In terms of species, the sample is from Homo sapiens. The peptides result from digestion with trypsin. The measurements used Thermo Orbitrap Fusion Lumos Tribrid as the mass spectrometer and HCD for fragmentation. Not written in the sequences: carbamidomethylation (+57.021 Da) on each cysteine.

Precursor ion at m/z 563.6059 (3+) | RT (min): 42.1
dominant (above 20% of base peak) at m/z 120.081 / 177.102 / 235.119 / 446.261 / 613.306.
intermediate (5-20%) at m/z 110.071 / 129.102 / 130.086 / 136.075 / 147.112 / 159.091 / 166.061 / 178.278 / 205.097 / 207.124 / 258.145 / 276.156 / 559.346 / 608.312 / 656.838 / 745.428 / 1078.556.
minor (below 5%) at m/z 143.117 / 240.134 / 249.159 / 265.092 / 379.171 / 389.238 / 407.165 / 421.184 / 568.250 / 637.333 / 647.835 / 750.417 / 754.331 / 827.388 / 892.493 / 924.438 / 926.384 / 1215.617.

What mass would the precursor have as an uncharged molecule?
A neutral mass of 1687.796 Da follows from (m/z − 1.00728) × 3.

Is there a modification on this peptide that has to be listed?
No.

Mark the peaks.
110.07 → immonium H
120.08 → immonium F
129.10 → y1-H2O
130.09 → y1-NH3
147.11 → y1
159.09 → immonium W
177.10 → a2
205.10 → b2
207.12 → internal-PH-CO
235.12 → internal-PH
258.15 → y2-H2O
276.16 → y2
389.24 → y3
407.17 → internal-GDPH
421.18 → internal-PHGE
446.26 → y4
559.35 → y5
568.25 → internal-PHGEF
608.31 → y10++
647.84 → y11-H2O++
656.84 → y11++
745.43 → y6
754.33 → internal-PHGEFW
892.49 → y7
926.38 → b9-H2O
1078.56 → y9
1215.62 → y10

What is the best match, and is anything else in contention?
GFGDPHGEFWLGLEK [0.99]